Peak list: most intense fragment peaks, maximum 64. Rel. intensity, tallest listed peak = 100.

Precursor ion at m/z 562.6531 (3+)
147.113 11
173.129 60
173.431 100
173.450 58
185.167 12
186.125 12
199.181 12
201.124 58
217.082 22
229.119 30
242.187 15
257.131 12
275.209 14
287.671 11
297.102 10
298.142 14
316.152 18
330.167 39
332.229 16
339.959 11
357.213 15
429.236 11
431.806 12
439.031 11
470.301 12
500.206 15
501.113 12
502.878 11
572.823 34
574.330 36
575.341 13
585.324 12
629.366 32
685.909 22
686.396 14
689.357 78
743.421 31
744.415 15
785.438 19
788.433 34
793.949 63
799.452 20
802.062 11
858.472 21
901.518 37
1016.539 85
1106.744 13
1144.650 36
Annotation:
* 147.113 = y(1)
* 275.209 = y(2)
* 332.229 = y(3)
* 574.330 = y(5)
* 287.671 = y(5) 2+
* 689.357 = y(6)
* 788.433 = y(7)
* 901.518 = y(8)
* 1016.539 = y(9)
* 1144.650 = y(10)
* 572.823 = y(10) 2+
* 629.366 = y(11) 2+
* 685.909 = y(12) 2+
* 743.421 = y(13) 2+
* 793.949 = y(14) 2+
* 201.124 = b(2)
* 316.152 = b(3)
* 429.236 = b(4)
* 785.438 = b(7)
* 298.142 = b(3)-H2O
* 173.129 = a(2)
* 186.125 = internal GK
* 217.082 = internal TD
* 229.119 = internal DL
* 242.187 = internal LK
* 330.167 = internal TDL
* 357.213 = internal LKD
* 470.301 = internal DLLK
Sequence: VTDLLKDLVDNQGKK
Match confidence: confident, 99%
Intensity explained: 69% | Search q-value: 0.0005 | Protein match: Ferredoxin--NADP(+) reductase subunit alpha (CD630_15360, Q18C55) | Location: 175-189 | Species: Clostridioides difficile | Precursor neutral mass: 1684.937 Da

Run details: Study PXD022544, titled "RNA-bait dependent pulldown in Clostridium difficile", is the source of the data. Species of origin: Clostridioides difficile 630. Sample conditions: strain: 630; material: cell lysate; extract: RNA-bait pull-down eluate (streptavidin beads). Enzyme: trypsin. Acquisition details: instrument Orbitrap Fusion, fragmentation HCD.